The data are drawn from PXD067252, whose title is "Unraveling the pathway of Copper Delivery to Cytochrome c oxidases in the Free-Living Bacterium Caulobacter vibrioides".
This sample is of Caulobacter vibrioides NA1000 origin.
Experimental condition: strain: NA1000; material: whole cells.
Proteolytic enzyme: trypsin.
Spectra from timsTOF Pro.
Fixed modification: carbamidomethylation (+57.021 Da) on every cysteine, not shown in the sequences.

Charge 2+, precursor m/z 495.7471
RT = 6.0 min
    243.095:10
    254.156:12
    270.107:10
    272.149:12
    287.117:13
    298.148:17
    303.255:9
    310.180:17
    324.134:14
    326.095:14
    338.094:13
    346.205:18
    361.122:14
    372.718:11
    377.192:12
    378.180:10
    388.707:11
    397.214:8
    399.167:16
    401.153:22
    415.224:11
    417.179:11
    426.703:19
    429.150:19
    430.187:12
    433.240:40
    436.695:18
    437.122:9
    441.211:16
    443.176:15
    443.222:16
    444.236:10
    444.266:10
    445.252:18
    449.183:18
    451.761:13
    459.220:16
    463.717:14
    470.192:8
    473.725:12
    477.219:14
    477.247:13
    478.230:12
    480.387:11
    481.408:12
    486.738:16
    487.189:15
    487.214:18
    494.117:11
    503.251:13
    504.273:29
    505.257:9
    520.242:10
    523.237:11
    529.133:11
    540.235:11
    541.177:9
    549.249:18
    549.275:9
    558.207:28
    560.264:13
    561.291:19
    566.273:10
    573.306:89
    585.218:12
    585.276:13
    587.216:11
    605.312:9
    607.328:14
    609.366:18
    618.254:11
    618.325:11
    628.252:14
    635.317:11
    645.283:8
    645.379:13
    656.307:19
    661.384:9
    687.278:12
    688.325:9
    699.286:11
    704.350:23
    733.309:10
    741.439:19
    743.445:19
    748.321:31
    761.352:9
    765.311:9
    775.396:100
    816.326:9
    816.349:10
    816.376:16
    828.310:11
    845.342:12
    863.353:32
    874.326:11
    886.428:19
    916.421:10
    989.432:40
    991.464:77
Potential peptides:
* SQAEAASQAK (confidence 0.98)
Modifications: none
Molecular formula: C39H67N13O17
Precursor mass error: +1.9 ppm
Share of listed intensity explained: 22%
Backbone bonds with an ion: 5 of 9
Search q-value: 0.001
Precursor neutral mass: 989.480 Da
Residues whose order the peaks leave open: S1-Q2, E4-A5, Q8-K10
Matched peaks: [(270.107, "b3-NH3"), (346.205, "y3"), (415.224, "y4-H2O"), (433.240, "y4"), (443.222, "y9-H2O(2+)"), (459.220, "a5"), (470.192, "b5-NH3"), (486.738, "parent-H2O(2+)"), (487.214, "b5"), (504.273, "y5"), (540.235, "b6-H2O"), (628.252, "b7-NH3"), (645.283, "b7"), (704.350, "y7"), (775.396, "y8"), (886.428, "y9-NH3")]